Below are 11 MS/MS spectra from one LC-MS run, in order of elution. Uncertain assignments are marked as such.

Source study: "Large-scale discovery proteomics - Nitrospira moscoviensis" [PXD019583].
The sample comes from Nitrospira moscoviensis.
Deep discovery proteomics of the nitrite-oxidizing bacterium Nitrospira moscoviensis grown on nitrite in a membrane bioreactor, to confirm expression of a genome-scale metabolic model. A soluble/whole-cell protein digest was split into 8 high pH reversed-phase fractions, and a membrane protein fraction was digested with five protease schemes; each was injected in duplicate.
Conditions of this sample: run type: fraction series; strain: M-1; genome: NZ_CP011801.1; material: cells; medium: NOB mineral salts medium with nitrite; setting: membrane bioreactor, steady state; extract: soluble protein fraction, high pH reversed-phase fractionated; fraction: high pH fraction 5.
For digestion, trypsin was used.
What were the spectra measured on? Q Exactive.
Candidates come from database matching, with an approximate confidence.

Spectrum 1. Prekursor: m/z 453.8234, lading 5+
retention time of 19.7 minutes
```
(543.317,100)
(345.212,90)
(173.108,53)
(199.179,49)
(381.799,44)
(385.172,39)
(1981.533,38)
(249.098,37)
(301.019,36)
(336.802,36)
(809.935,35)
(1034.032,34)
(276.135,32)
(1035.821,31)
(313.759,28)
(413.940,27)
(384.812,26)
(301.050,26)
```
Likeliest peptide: no peptide assigned

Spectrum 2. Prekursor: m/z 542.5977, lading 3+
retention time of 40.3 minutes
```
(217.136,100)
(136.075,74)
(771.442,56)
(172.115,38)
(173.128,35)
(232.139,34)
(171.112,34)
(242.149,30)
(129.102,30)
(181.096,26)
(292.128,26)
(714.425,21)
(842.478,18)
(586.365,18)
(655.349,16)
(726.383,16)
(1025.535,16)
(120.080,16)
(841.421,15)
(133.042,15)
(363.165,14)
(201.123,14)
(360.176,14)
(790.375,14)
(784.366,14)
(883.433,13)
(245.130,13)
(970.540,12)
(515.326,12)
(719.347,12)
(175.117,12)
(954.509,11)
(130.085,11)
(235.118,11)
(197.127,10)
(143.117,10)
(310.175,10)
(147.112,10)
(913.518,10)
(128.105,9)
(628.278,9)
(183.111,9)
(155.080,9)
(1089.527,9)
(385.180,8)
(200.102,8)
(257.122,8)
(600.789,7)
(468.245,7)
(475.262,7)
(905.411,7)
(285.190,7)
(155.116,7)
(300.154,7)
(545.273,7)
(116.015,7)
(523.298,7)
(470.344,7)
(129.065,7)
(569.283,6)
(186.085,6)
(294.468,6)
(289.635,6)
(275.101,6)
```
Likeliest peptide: MIYQALDAPM[Oxidation]KDGR isolated at M+1 (near certain, 99%)
PTMs: oxidation on M10; Matched intensity: 36%; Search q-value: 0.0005
Peak identities:
```
(217.136,100) <a2>
(136.075,74) <Y immonium>
(771.442,56) <n/a>
(172.115,38) <n/a>
(173.128,35) <n/a>
(232.139,34) <y2>
(171.112,34) <n/a>
(242.149,30) <n/a>
(129.102,30) <n/a>
(181.096,26) <n/a>
(292.128,26) <n/a>
(714.425,21) <n/a>
(842.478,18) <n/a>
(586.365,18) <n/a>
(655.349,16) <y6-CH4SO>
(726.383,16) <y7-CH4SO>
(1025.535,16) <y10-CH4SO>
(120.080,16) <n/a>
(841.421,15) <n/a>
(133.042,15) <n/a>
(363.165,14) <internal YQA>
(201.123,14) <n/a>
(360.176,14) <y6²⁺>
(790.375,14) <y7>
(784.366,14) <n/a>
(883.433,13) <n/a>
(245.130,13) <b2>
(970.540,12) <n/a>
(515.326,12) <n/a>
(719.347,12) <y6>
(175.117,12) <y1>
(954.509,11) <n/a>
(130.085,11) <n/a>
(235.118,11) <n/a>
(197.127,10) <n/a>
(143.117,10) <n/a>
(310.175,10) <n/a>
(147.112,10) <n/a>
(913.518,10) <n/a>
(128.105,9) <n/a>
(628.278,9) <n/a>
(183.111,9) <n/a>
(155.080,9) <n/a>
(1089.527,9) <y10>
(385.180,8) <n/a>
(200.102,8) <n/a>
(257.122,8) <n/a>
(600.789,7) <y11-NH3²⁺>
(468.245,7) <n/a>
(475.262,7) <y4>
(905.411,7) <y8>
(285.190,7) <n/a>
(155.116,7) <n/a>
(300.154,7) <internal ALD>
(545.273,7) <y10²⁺>
(116.015,7) <n/a>
(523.298,7) <n/a>
(470.344,7) <n/a>
(129.065,7) <n/a>
(569.283,6) <n/a>
(186.085,6) <n/a>
(294.468,6) <n/a>
(289.635,6) <n/a>
(275.101,6) <n/a>
```

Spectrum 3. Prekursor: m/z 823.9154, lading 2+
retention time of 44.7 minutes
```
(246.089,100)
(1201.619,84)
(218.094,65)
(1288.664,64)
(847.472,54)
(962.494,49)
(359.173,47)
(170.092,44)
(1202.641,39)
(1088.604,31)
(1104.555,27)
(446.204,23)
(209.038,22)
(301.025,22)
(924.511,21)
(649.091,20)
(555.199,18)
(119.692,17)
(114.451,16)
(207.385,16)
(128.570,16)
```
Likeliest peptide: NMLSPAAN[Deamidated]FQARPTK (very likely, 90%)
PTMs: deamidation on N8; Matched intensity: 61%; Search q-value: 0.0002
Peak identities:
```
(246.089,100) <b2>
(1201.619,84) <y11>
(218.094,65) <a2>
(1288.664,64) <y12>
(847.472,54) <y7>
(962.494,49) <y8>
(359.173,47) <b3>
(170.092,44) <n/a>
(1202.641,39) <n/a>
(1088.604,31) <n/a>
(1104.555,27) <n/a>
(446.204,23) <b4>
(209.038,22) <n/a>
(301.025,22) <n/a>
(924.511,21) <n/a>
(649.091,20) <n/a>
(555.199,18) <n/a>
(119.692,17) <n/a>
(114.451,16) <n/a>
(207.385,16) <n/a>
(128.570,16) <n/a>
```

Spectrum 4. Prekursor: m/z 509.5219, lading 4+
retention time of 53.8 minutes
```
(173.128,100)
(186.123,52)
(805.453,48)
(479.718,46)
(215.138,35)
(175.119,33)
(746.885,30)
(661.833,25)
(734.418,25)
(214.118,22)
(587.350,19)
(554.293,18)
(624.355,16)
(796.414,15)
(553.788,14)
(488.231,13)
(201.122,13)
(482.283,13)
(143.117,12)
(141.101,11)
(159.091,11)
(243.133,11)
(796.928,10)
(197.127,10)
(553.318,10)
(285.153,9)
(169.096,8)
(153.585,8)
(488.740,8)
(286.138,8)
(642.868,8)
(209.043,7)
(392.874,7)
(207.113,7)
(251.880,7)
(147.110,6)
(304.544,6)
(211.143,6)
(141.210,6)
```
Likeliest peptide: SIEIVGITDRNPDAAGLHR isolated at M+1 (near certain, 99%)
PTMs: none; Matched intensity: 40%; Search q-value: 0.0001
Peak identities:
```
(173.128,100) <a2>
(186.123,52) <n/a>
(805.453,48) <n/a>
(479.718,46) <n/a>
(215.138,35) <n/a>
(175.119,33) <y1>
(746.885,30) <y14²⁺>
(661.833,25) <y12²⁺>
(734.418,25) <n/a>
(214.118,22) <n/a>
(587.350,19) <n/a>
(554.293,18) <y10²⁺ M+1>
(624.355,16) <y6>
(796.414,15) <y15²⁺>
(553.788,14) <y10²⁺>
(488.231,13) <n/a>
(201.122,13) <b2>
(482.283,13) <y4>
(143.117,12) <n/a>
(141.101,11) <n/a>
(159.091,11) <n/a>
(243.133,11) <n/a>
(796.928,10) <n/a>
(197.127,10) <n/a>
(553.318,10) <y5>
(285.153,9) <n/a>
(169.096,8) <n/a>
(153.585,8) <n/a>
(488.740,8) <n/a>
(286.138,8) <n/a>
(642.868,8) <n/a>
(209.043,7) <n/a>
(392.874,7) <n/a>
(207.113,7) <n/a>
(251.880,7) <n/a>
(147.110,6) <n/a>
(304.544,6) <n/a>
(211.143,6) <n/a>
(141.210,6) <n/a>
```

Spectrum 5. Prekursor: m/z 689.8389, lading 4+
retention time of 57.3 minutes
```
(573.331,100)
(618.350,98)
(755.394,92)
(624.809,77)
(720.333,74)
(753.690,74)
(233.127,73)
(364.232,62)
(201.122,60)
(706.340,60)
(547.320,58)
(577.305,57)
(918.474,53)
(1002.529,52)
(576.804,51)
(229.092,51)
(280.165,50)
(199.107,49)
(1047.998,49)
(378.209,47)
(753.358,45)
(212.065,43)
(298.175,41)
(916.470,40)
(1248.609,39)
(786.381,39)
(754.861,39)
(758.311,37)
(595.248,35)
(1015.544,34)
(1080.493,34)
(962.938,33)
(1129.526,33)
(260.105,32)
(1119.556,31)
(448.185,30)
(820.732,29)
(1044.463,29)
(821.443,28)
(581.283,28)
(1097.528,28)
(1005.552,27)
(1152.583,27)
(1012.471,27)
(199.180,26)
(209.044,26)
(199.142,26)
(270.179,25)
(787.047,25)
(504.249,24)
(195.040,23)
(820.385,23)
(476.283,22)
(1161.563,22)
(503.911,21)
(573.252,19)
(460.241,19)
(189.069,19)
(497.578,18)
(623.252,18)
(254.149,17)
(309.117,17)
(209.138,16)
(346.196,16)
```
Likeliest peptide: LSPTVVAVTNLDREHLDHYGSM[Oxidation]ER isolated at M+1 (very likely, 90%)
PTMs: oxidation on M22; Matched intensity: 25%; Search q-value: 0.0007
Peak identities:
```
(573.331,100) <n/a>
(618.350,98) <n/a>
(755.394,92) <n/a>
(624.809,77) <n/a>
(720.333,74) <y18³⁺>
(753.690,74) <y19³⁺ M+1>
(233.127,73) <n/a>
(364.232,62) <n/a>
(201.122,60) <b2>
(706.340,60) <n/a>
(547.320,58) <n/a>
(577.305,57) <n/a>
(918.474,53) <n/a>
(1002.529,52) <n/a>
(576.804,51) <n/a>
(229.092,51) <n/a>
(280.165,50) <b3-H2O>
(199.107,49) <n/a>
(1047.998,49) <n/a>
(378.209,47) <n/a>
(753.358,45) <y19³⁺>
(212.065,43) <n/a>
(298.175,41) <b3>
(916.470,40) <n/a>
(1248.609,39) <n/a>
(786.381,39) <y20³⁺>
(754.861,39) <n/a>
(758.311,37) <y6>
(595.248,35) <y5>
(1015.544,34) <n/a>
(1080.493,34) <n/a>
(962.938,33) <n/a>
(1129.526,33) <y19²⁺>
(260.105,32) <n/a>
(1119.556,31) <n/a>
(448.185,30) <y7²⁺>
(820.732,29) <n/a>
(1044.463,29) <y17²⁺>
(821.443,28) <n/a>
(581.283,28) <n/a>
(1097.528,28) <y19-CH4SO²⁺>
(1005.552,27) <n/a>
(1152.583,27) <n/a>
(1012.471,27) <y17-CH4SO²⁺>
(199.180,26) <n/a>
(209.044,26) <n/a>
(199.142,26) <n/a>
(270.179,25) <a3>
(787.047,25) <n/a>
(504.249,24) <n/a>
(195.040,23) <n/a>
(820.385,23) <n/a>
(476.283,22) <n/a>
(1161.563,22) <n/a>
(503.911,21) <n/a>
(573.252,19) <n/a>
(460.241,19) <n/a>
(189.069,19) <n/a>
(497.578,18) <n/a>
(623.252,18) <n/a>
(254.149,17) <n/a>
(309.117,17) <n/a>
(209.138,16) <n/a>
(346.196,16) <n/a>
```

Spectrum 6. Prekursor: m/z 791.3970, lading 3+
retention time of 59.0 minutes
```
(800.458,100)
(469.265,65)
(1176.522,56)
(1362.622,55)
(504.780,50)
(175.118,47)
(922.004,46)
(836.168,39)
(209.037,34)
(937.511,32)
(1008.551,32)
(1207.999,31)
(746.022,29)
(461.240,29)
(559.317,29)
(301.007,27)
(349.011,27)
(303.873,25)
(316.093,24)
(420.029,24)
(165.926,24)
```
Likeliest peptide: RLTTSLQHAWTDQLEEGSAAR isolated at M+2 (very likely, 90%)
PTMs: none; Matched intensity: 53%; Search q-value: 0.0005
Peak identities:
```
(800.458,100) <b7>
(469.265,65) <b8²⁺>
(1176.522,56) <n/a>
(1362.622,55) <y12>
(504.780,50) <b9²⁺>
(175.118,47) <y1>
(922.004,46) <n/a>
(836.168,39) <n/a>
(209.037,34) <n/a>
(937.511,32) <b8>
(1008.551,32) <b9>
(1207.999,31) <n/a>
(746.022,29) <n/a>
(461.240,29) <y5>
(559.317,29) <b5>
(301.007,27) <n/a>
(349.011,27) <n/a>
(303.873,25) <n/a>
(316.093,24) <n/a>
(420.029,24) <n/a>
(165.926,24) <n/a>
```

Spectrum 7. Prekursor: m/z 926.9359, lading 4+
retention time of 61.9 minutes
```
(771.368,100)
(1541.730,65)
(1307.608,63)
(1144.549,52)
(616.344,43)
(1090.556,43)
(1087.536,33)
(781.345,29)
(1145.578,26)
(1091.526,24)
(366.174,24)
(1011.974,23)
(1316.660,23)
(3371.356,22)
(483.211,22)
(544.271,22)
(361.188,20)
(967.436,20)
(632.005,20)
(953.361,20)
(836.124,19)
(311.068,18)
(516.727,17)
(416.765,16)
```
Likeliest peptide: IHDAGMTTSSAPIVAIDAHSADPHYGPSATDSSPIGR isolated at M+2 (toss-up, 60%) / something unlisted (toss-up, 40%)
Peak identities:
```
(771.368,100) <y15²⁺>
(1541.730,65) <y15>
(1307.608,63) <y13>
(1144.549,52) <y12>
(616.344,43) <y6>
(1090.556,43) <n/a>
(1087.536,33) <y11>
(781.345,29) <n/a>
(1145.578,26) <n/a>
(1091.526,24) <n/a>
(366.174,24) <b3>
(1011.974,23) <y20²⁺>
(1316.660,23) <n/a>
(3371.356,22) <n/a>
(483.211,22) <n/a>
(544.271,22) <y11²⁺>
(361.188,20) <n/a>
(967.436,20) <y19-H2O²⁺>
(632.005,20) <n/a>
(953.361,20) <n/a>
(836.124,19) <n/a>
(311.068,18) <n/a>
(516.727,17) <n/a>
(416.765,16) <n/a>
```

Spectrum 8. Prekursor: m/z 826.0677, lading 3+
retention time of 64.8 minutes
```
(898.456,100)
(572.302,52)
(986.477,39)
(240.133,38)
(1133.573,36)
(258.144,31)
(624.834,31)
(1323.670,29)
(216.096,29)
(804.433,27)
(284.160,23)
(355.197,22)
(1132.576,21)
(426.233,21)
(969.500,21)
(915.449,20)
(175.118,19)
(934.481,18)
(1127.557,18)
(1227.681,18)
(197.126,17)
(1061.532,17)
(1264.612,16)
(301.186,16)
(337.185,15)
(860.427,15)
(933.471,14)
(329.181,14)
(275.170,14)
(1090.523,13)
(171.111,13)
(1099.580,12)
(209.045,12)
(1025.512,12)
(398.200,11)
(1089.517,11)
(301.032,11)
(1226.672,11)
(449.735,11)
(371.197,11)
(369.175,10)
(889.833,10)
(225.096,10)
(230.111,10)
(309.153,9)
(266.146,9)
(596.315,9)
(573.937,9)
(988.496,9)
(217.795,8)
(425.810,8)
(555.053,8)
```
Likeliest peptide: KALEGTDAEAIESATQSLM[Oxidation]AASHK isolated at M+1 (very likely, 90%)
PTMs: oxidation on M19; Matched intensity: 14%; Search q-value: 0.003
Peak identities:
```
(898.456,100) <n/a>
(572.302,52) <n/a>
(986.477,39) <b10>
(240.133,38) <n/a>
(1133.573,36) <n/a>
(258.144,31) <n/a>
(624.834,31) <n/a>
(1323.670,29) <n/a>
(216.096,29) <n/a>
(804.433,27) <n/a>
(284.160,23) <n/a>
(355.197,22) <n/a>
(1132.576,21) <n/a>
(426.233,21) <n/a>
(969.500,21) <n/a>
(915.449,20) <b9>
(175.118,19) <n/a>
(934.481,18) <n/a>
(1127.557,18) <n/a>
(1227.681,18) <n/a>
(197.126,17) <n/a>
(1061.532,17) <n/a>
(1264.612,16) <n/a>
(301.186,16) <n/a>
(337.185,15) <n/a>
(860.427,15) <y8>
(933.471,14) <n/a>
(329.181,14) <n/a>
(275.170,14) <n/a>
(1090.523,13) <y10 M+1>
(171.111,13) <n/a>
(1099.580,12) <b11>
(209.045,12) <n/a>
(1025.512,12) <n/a>
(398.200,11) <n/a>
(1089.517,11) <y10>
(301.032,11) <n/a>
(1226.672,11) <n/a>
(449.735,11) <n/a>
(371.197,11) <y3>
(369.175,10) <n/a>
(889.833,10) <n/a>
(225.096,10) <n/a>
(230.111,10) <n/a>
(309.153,9) <n/a>
(266.146,9) <n/a>
(596.315,9) <y6-CH4SO>
(573.937,9) <n/a>
(988.496,9) <y9>
(217.795,8) <n/a>
(425.810,8) <n/a>
(555.053,8) <n/a>
```

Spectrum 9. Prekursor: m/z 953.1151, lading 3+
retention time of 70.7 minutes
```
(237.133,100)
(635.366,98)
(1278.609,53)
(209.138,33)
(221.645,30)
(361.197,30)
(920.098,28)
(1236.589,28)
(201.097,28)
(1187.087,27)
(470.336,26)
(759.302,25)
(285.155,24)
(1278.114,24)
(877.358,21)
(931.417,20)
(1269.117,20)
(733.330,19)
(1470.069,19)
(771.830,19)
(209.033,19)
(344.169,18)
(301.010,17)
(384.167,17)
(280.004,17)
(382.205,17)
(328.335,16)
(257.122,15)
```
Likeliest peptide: VHM[Oxidation]TYEDSEYTVDSRPSDAIALALR isolated at M+2 (toss-up, 60%) / something unlisted (toss-up, 40%)
Peak identities:
```
(237.133,100) <b2>
(635.366,98) <y12²⁺>
(1278.609,53) <n/a>
(209.138,33) <a2>
(221.645,30) <n/a>
(361.197,30) <n/a>
(920.098,28) <n/a>
(1236.589,28) <y22²⁺>
(201.097,28) <n/a>
(1187.087,27) <n/a>
(470.336,26) <n/a>
(759.302,25) <b6-H2O>
(285.155,24) <n/a>
(1278.114,24) <n/a>
(877.358,21) <n/a>
(931.417,20) <n/a>
(1269.117,20) <n/a>
(733.330,19) <n/a>
(1470.069,19) <n/a>
(771.830,19) <n/a>
(209.033,19) <n/a>
(344.169,18) <n/a>
(301.010,17) <n/a>
(384.167,17) <b3>
(280.004,17) <n/a>
(382.205,17) <n/a>
(328.335,16) <n/a>
(257.122,15) <n/a>
```

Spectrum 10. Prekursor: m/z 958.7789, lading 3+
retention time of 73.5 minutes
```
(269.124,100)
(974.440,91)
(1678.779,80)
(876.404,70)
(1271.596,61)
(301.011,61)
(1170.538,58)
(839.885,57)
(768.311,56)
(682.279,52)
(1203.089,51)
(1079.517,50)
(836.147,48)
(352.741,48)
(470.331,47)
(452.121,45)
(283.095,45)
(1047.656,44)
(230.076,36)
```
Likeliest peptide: NDDGTLTPLPGN[Deamidated]PFYTGGTGINNDTHGK (toss-up, 50%) / NDDGTLTPLPGNPFYTGGTGINNDTHGK isolated at M+1 (long shot, 5%) / something unlisted (toss-up, 45%)
Either deamidation, or the instrument picked a heavier isotope.
Peak identities, assuming the first:
```
(269.124,100) <n/a>
(974.440,91) <y19²⁺>
(1678.779,80) <y16>
(876.404,70) <n/a>
(1271.596,61) <y13>
(301.011,61) <n/a>
(1170.538,58) <y12>
(839.885,57) <y16²⁺>
(768.311,56) <y7-NH3>
(682.279,52) <n/a>
(1203.089,51) <n/a>
(1079.517,50) <y21²⁺>
(836.147,48) <n/a>
(352.741,48) <n/a>
(470.331,47) <n/a>
(452.121,45) <n/a>
(283.095,45) <n/a>
(1047.656,44) <n/a>
(230.076,36) <b2>
```

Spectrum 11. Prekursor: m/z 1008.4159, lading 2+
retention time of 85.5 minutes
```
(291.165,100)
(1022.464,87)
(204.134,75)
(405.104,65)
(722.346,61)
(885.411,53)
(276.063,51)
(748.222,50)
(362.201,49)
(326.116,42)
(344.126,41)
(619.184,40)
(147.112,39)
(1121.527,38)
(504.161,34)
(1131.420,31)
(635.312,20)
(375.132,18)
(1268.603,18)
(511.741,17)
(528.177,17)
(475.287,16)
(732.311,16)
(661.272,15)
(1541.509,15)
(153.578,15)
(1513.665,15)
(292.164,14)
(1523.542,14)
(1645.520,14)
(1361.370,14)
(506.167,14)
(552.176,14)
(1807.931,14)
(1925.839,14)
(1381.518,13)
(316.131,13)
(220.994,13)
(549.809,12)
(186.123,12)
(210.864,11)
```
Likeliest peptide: C[Pyro-carbamidomethyl]TVC[Carbamidomethyl]DEFVHYSC[Carbamidomethyl]LASGK (likely, 70%) / something unlisted (long shot, 30%)
Peak identities:
```
(291.165,100) <y3>
(1022.464,87) <y9>
(204.134,75) <y2>
(405.104,65) <internal C[Carbamidomethyl]DE>
(722.346,61) <y7>
(885.411,53) <y8>
(276.063,51) <internal C[Carbamidomethyl]D>
(748.222,50) <b6>
(362.201,49) <y4>
(326.116,42) <b3-H2O>
(344.126,41) <b3>
(619.184,40) <b5>
(147.112,39) <y1>
(1121.527,38) <y10>
(504.161,34) <b4>
(1131.420,31) <b9>
(635.312,20) <y6>
(375.132,18) <internal VC[Carbamidomethyl]D>
(1268.603,18) <y11>
(511.741,17) <y9²⁺>
(528.177,17) <n/a>
(475.287,16) <y5>
(732.311,16) <n/a>
(661.272,15) <n/a>
(1541.509,15) <n/a>
(153.578,15) <n/a>
(1513.665,15) <n/a>
(292.164,14) <n/a>
(1523.542,14) <b12-H2O>
(1645.520,14) <n/a>
(1361.370,14) <n/a>
(506.167,14) <n/a>
(552.176,14) <internal C[Carbamidomethyl]DEF>
(1807.931,14) <n/a>
(1925.839,14) <n/a>
(1381.518,13) <b11>
(316.131,13) <a3>
(220.994,13) <n/a>
(549.809,12) <n/a>
(186.123,12) <y2-H2O>
(210.864,11) <n/a>
```